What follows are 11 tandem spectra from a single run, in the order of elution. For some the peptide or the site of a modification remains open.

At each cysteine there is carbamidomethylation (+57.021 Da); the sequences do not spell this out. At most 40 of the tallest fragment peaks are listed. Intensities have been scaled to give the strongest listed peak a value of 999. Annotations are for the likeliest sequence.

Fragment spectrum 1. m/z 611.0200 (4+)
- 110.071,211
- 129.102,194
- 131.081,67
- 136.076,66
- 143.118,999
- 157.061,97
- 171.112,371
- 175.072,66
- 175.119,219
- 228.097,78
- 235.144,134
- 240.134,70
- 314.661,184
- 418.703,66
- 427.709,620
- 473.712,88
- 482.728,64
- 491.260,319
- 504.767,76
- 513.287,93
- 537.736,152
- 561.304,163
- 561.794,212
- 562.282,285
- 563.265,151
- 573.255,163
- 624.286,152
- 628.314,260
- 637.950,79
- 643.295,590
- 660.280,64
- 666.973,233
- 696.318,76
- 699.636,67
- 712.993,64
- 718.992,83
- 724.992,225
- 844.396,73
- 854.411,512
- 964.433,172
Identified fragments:
175.119  y1+
491.260  y5+
628.314  y6+
314.661  y6++
854.411  y8+
427.709  y8++
844.396  y15++
563.265  y15+++
699.636  y20+++
171.112  b2+
418.703  y8-H2O++
482.728  y9-H2O++
964.433  y19-H3PO4++
240.134  b3-H2O+
143.118  a2+
157.061  int(SS-H2O)
175.072  int(SS)
110.071  imm. H
Peptide: GLSSAGGGS(ph)PHREDAQPEHSASAR (confidence 80%); or other (confidence 20%)

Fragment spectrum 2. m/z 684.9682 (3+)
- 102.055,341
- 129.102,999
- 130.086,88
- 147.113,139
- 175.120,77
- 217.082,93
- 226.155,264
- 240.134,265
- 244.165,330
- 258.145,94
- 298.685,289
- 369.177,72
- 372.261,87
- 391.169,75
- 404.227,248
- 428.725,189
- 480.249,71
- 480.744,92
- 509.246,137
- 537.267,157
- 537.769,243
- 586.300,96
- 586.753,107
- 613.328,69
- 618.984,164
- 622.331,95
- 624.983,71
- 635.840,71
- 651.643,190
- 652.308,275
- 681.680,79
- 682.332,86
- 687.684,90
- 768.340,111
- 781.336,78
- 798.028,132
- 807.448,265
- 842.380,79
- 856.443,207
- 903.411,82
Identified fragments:
175.120  y1+
509.246  y4+
622.331  y5+
856.443  y7+
428.725  y7++
842.380  b9-H3PO4+
652.308  prec-H3PO4+++
102.055  imm. E
Peptide: GRNS(ph)ATSADEQPHIGNYR (confidence 35%); or GRNSATS(ph)ADEQPHIGNYR (confidence 30%); or GRNSAT(ph)SADEQPHIGNYR (confidence 20%)
Too few site-determining ions to place the modification firmly.

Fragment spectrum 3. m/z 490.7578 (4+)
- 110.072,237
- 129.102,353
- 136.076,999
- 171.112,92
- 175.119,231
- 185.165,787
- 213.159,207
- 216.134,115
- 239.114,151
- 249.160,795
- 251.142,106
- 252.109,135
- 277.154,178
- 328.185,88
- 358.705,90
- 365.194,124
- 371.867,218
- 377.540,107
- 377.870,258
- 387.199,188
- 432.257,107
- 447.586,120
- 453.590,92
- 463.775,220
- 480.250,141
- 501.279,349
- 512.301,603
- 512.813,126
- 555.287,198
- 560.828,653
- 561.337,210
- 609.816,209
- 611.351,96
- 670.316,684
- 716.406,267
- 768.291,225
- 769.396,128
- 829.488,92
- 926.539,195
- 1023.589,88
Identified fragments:
175.119  y1+
432.257  y3+
609.816  y10++
277.154  b2+
501.279  y4-H3PO4+
251.142  y4-H3PO4++
716.406  y6-H3PO4+
358.705  y6-H3PO4++
829.488  y7-H3PO4+
926.539  y8-H3PO4+
463.775  y8-H3PO4++
1023.589  y9-H3PO4+
512.301  y9-H3PO4++
560.828  y10-H3PO4++
611.351  y11-H3PO4++
249.160  a2+
216.134  int(SK)
239.114  int(HT)
252.109  int(NH)
365.194  int(INH)
110.072  imm. H
136.076  imm. Y
Peptide: LYINHTPPPLSKS(ph)KER (confidence 95%)
Share of listed intensity explained: 59% | Bond coverage: 4 of 15

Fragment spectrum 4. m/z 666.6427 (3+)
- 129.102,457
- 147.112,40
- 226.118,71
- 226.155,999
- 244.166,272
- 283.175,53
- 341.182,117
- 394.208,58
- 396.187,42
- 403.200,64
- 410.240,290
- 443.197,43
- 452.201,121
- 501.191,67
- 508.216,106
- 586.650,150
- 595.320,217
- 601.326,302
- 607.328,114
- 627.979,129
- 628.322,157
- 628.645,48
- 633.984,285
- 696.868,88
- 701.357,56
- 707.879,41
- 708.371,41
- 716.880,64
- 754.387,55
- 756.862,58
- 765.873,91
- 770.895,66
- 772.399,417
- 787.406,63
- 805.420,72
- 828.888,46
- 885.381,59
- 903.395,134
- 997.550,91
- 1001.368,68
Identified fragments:
147.112  y1+
244.166  y2+
508.216  y4+
1001.368  y8+
501.191  y8++
701.357  b7+
772.399  b8+
997.550  b10+
129.102  y1-H2O+
226.155  y2-H2O+
410.240  y4-H3PO4+
903.395  y8-H3PO4+
452.201  y8-H3PO4++
765.873  y14-H3PO4++
754.387  b8-H2O+
696.868  b14-H3PO4++
828.888  b16-H3PO4++
633.984  prec-H3PO4+++
283.175  int(GPK)
403.200  int(PFSA)
Peptide: SGPKPFSAPKPQTS(ph)PS(ph)PK (confidence 80%); or SGPKPFSAPKPQT(ph)SPS(ph)PK (confidence 10%)
Too few site-determining ions to place the modification firmly.

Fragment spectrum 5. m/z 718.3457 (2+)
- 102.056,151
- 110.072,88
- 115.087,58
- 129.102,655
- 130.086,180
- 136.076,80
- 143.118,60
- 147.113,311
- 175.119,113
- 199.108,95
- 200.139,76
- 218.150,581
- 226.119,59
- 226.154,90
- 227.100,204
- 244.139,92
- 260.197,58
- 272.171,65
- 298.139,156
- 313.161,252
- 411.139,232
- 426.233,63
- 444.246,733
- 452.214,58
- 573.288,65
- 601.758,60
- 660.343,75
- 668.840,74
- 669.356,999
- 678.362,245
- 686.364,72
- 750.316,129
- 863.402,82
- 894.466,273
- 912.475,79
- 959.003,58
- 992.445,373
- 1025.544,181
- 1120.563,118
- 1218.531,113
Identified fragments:
147.113  y1+
218.150  y2+
444.246  y4+
573.288  y5+
1025.544  y9+
244.139  b2+
411.139  b3+
750.316  b6+
863.402  b7+
992.445  b8+
1218.531  b10+
129.102  y1-H2O+
130.086  y1-NH3+
200.139  y2-H2O+
426.233  y4-H2O+
313.161  b3-H3PO4+
894.466  b8-H3PO4+
1120.563  b10-H3PO4+
669.356  prec-H3PO4++
199.108  int(EP-CO)
227.100  int(EP)
298.139  int(PEA)
102.056  imm. E
Peptide: SRS(ph)PLELEPEAK (confidence 98%)
Share of listed intensity explained: 81% | Bond coverage: 7 of 11

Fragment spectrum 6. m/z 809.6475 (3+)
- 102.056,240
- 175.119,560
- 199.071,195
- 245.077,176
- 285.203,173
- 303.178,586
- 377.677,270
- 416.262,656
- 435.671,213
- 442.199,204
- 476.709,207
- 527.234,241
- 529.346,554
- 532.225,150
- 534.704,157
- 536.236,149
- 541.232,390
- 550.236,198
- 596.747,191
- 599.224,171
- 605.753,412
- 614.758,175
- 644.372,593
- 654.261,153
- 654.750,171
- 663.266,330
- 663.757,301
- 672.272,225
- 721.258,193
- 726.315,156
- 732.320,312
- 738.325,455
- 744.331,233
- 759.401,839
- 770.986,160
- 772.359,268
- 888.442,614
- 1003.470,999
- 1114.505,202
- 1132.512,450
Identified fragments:
175.119  y1+
303.178  y2+
416.262  y3+
529.346  y4+
644.372  y5+
759.401  y6+
888.442  y7+
1003.470  y8+
1132.512  y9+
285.203  b2+
435.671  b7++
1114.505  y9-H2O+
772.359  b7-H3PO4+
534.704  b9-H3PO4++
599.224  b10-H3PO4++
721.258  b12-H3PO4++
245.077  int(DE)
102.056  imm. E
Peptide: RKTSS(ph)DDES(ph)EEDEDDLLQR (confidence 35%); or RKTS(ph)SDDES(ph)EEDEDDLLQR (confidence 35%); or RKT(ph)SSDDES(ph)EEDEDDLLQR (confidence 25%)
Too few site-determining ions to place the modification firmly.

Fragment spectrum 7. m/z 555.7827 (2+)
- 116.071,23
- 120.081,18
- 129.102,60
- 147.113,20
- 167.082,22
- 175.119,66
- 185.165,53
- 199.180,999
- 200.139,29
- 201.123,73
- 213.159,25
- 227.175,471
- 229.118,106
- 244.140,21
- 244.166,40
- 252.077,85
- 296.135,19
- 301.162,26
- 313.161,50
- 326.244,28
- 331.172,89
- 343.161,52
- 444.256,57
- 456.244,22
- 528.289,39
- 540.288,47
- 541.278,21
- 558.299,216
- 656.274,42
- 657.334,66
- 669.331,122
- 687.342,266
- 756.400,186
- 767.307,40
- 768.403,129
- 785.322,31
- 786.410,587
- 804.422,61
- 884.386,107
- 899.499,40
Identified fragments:
175.119  y1+
656.274  y5+
785.322  y6+
884.386  y7+
227.175  b2+
326.244  b3+
244.140  y2-H3PO4+
331.172  y3-H3PO4+
444.256  y4-H3PO4+
558.299  y5-H3PO4+
687.342  y6-H3PO4+
767.307  y6-H2O+
786.410  y7-H3PO4+
899.499  y8-H3PO4+
199.180  a2+
185.165  int(IV-CO)
201.123  int(LS)
213.159  int(IV)
229.118  int(VE)
343.161  int(VEN)
456.244  int(IVEN)
Peptide: LIVENLSS(ph)R (confidence 80%); or LIVENLS(ph)SR (confidence 15%)
Too few site-determining ions to place the modification firmly.

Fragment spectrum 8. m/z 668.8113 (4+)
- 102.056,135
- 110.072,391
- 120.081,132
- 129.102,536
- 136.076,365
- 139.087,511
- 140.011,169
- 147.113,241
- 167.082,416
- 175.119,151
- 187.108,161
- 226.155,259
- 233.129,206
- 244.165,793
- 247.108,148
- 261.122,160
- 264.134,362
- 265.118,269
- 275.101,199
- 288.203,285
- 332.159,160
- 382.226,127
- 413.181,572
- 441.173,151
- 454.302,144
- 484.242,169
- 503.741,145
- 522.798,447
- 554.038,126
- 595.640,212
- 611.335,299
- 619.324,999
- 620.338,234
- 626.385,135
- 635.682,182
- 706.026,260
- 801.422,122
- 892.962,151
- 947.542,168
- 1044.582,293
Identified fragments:
147.113  y1+
244.165  y2+
454.302  y4+
626.385  y6+
382.226  y7++
947.542  y9+
1044.582  y10+
522.798  y10++
892.962  y16++
595.640  y16+++
619.324  y17+++
706.026  y19+++
554.038  y20++++
129.102  y1-H2O+
226.155  y2-H2O+
275.101  b2-H2O+
102.056  a1+
265.118  a2+
233.129  int(PY-CO)
261.122  int(PY)
332.159  int(PYA)
110.072  imm. H
136.076  imm. Y
Peptide: EYS(ph)PPYAPSHQQYPPSHATPLPK (confidence 60%); or EYSPPY(ph)APSHQQYPPSHATPLPK (confidence 20%); or other (confidence 20%)
Too few site-determining ions to place the modification firmly.

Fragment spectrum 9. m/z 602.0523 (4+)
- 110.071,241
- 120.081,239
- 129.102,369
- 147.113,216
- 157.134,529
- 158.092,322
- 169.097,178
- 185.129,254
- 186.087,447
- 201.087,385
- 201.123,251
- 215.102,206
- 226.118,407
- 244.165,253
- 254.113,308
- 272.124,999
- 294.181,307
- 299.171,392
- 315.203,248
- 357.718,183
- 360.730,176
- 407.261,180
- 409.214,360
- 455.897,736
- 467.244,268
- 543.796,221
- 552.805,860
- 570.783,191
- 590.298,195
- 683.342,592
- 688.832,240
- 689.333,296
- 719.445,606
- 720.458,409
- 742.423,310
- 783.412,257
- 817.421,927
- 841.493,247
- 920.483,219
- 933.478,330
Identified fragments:
147.113  y1+
315.203  y3+
933.478  y9+
467.244  y9++
186.087  b2+
299.171  b3+
129.102  y1-H2O+
201.123  y2-NH3+
158.092  a2+
110.071  imm. H
Peptide: NALPPVLTTVNGQS(ph)PPEHSAPAK (confidence 40%); or NALPPVLTT(ph)VNGQSPPEHSAPAK (confidence 10%); or NALPPVLT(ph)TVNGQSPPEHSAPAK (confidence 10%); or other (confidence 40%)
Too few site-determining ions to place the modification firmly.

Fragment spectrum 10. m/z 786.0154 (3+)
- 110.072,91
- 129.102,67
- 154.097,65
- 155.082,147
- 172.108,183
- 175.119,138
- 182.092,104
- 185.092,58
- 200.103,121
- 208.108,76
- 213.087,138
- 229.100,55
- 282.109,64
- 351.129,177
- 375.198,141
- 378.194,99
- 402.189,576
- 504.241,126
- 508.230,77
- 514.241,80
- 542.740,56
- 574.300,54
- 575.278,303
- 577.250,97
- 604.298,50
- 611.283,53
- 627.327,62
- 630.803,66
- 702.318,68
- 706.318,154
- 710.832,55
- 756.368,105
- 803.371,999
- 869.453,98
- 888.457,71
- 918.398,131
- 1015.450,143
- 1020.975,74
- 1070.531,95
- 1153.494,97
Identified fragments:
175.119  y1+
375.198  y3+
504.241  y4+
575.278  y5+
706.318  y6+
803.371  y7+
402.189  y7++
918.398  y8+
1015.450  y9+
508.230  y9++
200.103  b2+
542.740  y10-H3PO4++
182.092  b2-H2O+
514.241  b5-NH3+
627.327  b6-NH3+
756.368  b7-NH3+
378.194  b7-H2O++
869.453  b8-NH3+
1070.531  b10-NH3+
172.108  a2+
185.092  int(PD-CO)
213.087  int(PD)
229.100  int(PM)
574.300  int(PPHIE)
110.072  imm. H
Peptide: QAPPHIELSNSS(ph)PDPMAEAER (confidence 90%); or QAPPHIELSNS(ph)SPDPMAEAER (confidence 5%)
Too few site-determining ions to place the modification firmly.
Share of listed intensity explained: 77% | Bond coverage: 9 of 20

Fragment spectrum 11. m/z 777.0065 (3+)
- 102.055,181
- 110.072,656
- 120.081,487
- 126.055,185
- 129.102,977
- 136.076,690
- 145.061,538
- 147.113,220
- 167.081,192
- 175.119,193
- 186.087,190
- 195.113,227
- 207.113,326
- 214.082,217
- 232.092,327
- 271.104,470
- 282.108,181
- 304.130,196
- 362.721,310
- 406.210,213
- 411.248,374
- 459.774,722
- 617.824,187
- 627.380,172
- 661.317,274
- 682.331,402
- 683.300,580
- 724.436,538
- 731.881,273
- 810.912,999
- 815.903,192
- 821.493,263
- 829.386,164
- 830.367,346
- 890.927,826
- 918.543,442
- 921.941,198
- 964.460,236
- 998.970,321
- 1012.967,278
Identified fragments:
175.119  y1+
617.824  y10++
731.881  y12++
810.912  y14++
890.927  y15++
964.460  y16++
998.970  y17-H3PO4++
304.130  b3-H3PO4+
207.113  a2+
102.055  imm. E
120.081  imm. F
136.076  imm. Y
Peptide: AYS(ph)FCGTVEYMAPEVVNRR (confidence 90%)
Share of listed intensity explained: 33% | Bond coverage: 6 of 18

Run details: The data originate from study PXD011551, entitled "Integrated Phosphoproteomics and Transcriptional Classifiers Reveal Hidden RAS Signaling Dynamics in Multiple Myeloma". The sample analysed here came from Homo sapiens. Recorded for this sample: health: multiple myeloma; strain: MM.1S; extract: phosphopeptide enrichment (Fe3+-IMAC). Proteins were subjected to digestion with trypsin. Run on Q Exactive Plus, fragmented with HCD.